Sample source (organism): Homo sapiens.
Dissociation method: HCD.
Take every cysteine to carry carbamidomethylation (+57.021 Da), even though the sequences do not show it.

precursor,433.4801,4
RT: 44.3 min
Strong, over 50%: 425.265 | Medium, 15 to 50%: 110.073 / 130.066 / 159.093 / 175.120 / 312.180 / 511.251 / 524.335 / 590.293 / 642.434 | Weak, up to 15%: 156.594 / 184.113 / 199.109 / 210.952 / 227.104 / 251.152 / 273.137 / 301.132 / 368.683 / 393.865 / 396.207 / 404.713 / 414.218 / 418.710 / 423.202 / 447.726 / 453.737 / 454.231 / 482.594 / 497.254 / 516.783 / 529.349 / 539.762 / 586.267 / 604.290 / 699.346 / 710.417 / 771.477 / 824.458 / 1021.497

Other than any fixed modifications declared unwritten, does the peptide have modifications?
No.

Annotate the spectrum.
175.120 -> y1 +R, 312.180 -> y2 +H, 156.594 -> y2^2+, 425.265 -> y3 +L, 524.335 -> y4 +V, 710.417 -> y5 +W, 824.458 -> y6 +N, 516.783 -> y8^2+ +HA, 482.594 -> y11^3+ +HYL, 423.202 -> b4, 586.267 -> b5 +Y, 699.346 -> b6 +L, 418.710 -> b7^2+ +H, 454.231 -> b8^2+ +A, 1021.497 -> b9 +N, 511.251 -> b9^2+, 604.290 -> b10^2+ +W, 251.152 -> internal IH, 273.137 -> internal HY-CO, 301.132 -> internal HY, 414.218 -> internal IHY, 110.073 -> imm(H), 159.093 -> imm(W)

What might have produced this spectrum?
#1 DGIHYLHANWVLHR | very strong, 99%

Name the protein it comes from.
Cyclin-dependent kinase 8 (CDK8, P49336), residues 137 to 150 (other genes whose proteins hold it: 1).